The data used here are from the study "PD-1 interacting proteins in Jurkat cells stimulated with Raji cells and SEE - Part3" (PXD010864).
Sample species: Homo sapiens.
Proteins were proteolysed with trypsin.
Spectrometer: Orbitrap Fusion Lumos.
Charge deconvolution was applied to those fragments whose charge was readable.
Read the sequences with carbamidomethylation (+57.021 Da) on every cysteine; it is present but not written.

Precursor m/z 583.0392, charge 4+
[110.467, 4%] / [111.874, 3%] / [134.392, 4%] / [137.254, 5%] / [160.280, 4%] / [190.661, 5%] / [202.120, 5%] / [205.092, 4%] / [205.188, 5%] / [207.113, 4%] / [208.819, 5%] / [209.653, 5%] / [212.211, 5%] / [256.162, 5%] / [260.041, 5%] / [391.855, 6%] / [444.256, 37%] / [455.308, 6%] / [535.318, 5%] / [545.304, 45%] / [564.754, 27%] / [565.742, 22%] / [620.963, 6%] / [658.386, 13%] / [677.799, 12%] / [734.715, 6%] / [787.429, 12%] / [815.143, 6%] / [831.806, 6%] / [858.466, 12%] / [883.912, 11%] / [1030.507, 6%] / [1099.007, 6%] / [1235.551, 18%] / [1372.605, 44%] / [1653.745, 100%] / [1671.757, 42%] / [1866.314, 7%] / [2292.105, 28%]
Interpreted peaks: 444.256 is y4, 545.304 is y5, 658.386 is y6, 787.429 is y7, 858.466 is y8, 1235.551 is b12, 1372.605 is b13, 1671.757 is b16, 677.799 is b13-18^2+, 1653.745 is b16-18, 883.912 is b17-18^2+
Best match: EGLAVAEEALVDHVAELTATPR with a calcium ion in place of two protons (+37.947 Da) (unlocalised)
Certainty: 40%
Also possible: something unlisted 60%
Precursor neutral mass: 2328.128 Da